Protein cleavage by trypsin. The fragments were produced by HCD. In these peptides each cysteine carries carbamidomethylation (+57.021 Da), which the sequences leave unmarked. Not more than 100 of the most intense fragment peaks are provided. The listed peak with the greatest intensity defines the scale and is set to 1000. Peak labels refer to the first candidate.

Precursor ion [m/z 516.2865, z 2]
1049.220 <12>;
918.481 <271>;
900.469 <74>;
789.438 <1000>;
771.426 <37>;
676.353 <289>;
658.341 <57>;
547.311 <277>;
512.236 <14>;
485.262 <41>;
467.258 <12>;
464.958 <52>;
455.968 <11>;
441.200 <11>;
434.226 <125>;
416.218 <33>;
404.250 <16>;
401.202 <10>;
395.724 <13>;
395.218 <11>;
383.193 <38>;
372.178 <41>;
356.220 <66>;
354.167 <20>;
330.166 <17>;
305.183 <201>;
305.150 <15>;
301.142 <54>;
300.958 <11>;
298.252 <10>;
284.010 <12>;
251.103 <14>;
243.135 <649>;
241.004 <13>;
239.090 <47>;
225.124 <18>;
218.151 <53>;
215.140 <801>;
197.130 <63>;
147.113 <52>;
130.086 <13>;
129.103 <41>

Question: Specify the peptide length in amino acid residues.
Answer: 9 residues in total.

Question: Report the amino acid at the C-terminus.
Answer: Lysine, K.

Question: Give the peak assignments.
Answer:
147.113 y1 +K
218.151 y2 +A
305.183 y3 +S
434.226 y4 +E
547.311 y5 +L
676.353 y6 +E
789.438 y7 +L
395.218 y7 2+
918.481 y8 +E
243.135 b2 +LE
356.220 b3 +L
485.262 b4 +E
129.103 y1-H2O
130.086 y1-NH3
416.218 y4-H2O
658.341 y6-H2O
330.166 y6-NH3 2+
771.426 y7-H2O
900.469 y8-H2O
225.124 b2-H2O
215.140 a2
354.167 internal ELE-H2O
372.178 internal ELE
401.202 internal LESA

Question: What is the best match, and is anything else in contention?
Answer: LELELESAK (prob. 0.99)

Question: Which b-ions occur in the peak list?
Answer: b2, b3 and b4.

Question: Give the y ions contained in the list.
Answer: y1, y2, y3, y4, y5, y6, y7 and y8.